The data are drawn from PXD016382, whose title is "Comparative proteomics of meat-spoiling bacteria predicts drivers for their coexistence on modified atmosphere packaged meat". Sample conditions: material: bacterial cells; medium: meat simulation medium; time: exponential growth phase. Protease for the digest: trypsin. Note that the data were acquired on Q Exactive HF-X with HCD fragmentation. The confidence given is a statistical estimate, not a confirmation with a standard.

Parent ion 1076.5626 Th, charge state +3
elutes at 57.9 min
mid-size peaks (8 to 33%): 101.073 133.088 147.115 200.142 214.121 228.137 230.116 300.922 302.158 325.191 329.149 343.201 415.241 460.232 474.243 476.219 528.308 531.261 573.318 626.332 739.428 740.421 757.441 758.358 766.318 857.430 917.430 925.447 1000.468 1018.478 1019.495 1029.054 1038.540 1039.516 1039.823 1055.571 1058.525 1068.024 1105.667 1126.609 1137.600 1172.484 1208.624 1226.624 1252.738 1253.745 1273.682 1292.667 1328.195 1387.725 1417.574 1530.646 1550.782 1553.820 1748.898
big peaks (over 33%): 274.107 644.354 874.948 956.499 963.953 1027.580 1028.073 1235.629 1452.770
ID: LTQMVAIPTTSGTGSEVTPFAVITDDQ(-17.03)THVK (unlikely)
Measured neutral mass: 3226.666 Da
Matched peaks: imm Q (101.073) | y(1) (147.115) | b(3)-H2O (325.191) | b(3) (343.201) | b(4) (474.243) | b(5) (573.318) | b(6)-H2O (626.332) | b(6) (644.354) | b(7)-H2O (739.428) | b(7)-NH3 (740.421) | b(7) (757.441) | y(9) (1039.516) | b(11)-NH3 (1126.609) | y(25)++ (1292.667) | y(26)++ (1328.195)